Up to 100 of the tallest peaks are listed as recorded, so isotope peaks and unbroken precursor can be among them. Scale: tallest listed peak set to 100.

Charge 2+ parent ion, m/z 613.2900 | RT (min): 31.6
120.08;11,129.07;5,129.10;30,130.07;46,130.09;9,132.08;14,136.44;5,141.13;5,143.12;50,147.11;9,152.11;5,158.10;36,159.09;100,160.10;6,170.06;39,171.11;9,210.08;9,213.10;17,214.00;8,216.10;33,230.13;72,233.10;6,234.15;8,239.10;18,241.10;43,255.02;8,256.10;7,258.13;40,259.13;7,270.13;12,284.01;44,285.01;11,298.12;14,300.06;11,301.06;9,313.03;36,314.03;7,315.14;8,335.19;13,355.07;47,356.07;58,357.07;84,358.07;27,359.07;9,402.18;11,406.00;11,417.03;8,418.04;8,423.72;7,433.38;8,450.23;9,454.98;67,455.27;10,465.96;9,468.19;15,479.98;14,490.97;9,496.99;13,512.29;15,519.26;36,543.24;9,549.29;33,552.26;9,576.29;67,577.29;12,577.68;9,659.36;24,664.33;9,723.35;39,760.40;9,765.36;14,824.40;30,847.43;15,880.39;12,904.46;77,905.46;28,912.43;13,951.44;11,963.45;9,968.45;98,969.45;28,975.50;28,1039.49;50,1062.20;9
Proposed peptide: WAGSTFGPM[+15.9949]QK
Estimated confidence: 99%
Close rivals: none
Elemental formula: C55H80N14O16S; Explained intensity: 45%; Bonds covered: 8 of 10; Source protein: Beta-adducin (ADD2, P35612); Position in protein: 347-357; Observed mass: 1224.565 Da; Residues whose order the peaks leave open: P8-Q10
Peaks accounted for:
m/z 147.11: y(1)
m/z 519.26: y(4)
m/z 576.29: y(5)
m/z 723.35: y(6)
m/z 824.40: y(7)
m/z 968.45: y(9)
m/z 1039.49: y(10)
m/z 258.13: b(2)
m/z 315.14: b(3)
m/z 402.18: b(4)
m/z 129.10: y(1)-18
m/z 130.09: y(1)-17
m/z 512.29: y(5)-64
m/z 847.43: y(8)-64
m/z 904.46: y(9)-64
m/z 951.44: y(9)-17
m/z 975.50: y(10)-64
m/z 230.13: a(2)
m/z 216.10: int AGS
m/z 120.08: F immonium
m/z 159.09: W immonium
m/z 160.10: W immonium+i
m/z 259.13: b(2)+i
m/z 577.29: y(5)+i
m/z 905.46: y(9)-64+i
m/z 969.45: y(9)+i

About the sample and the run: The biological source of the sample is Homo sapiens. Which fragmentation method? HCD.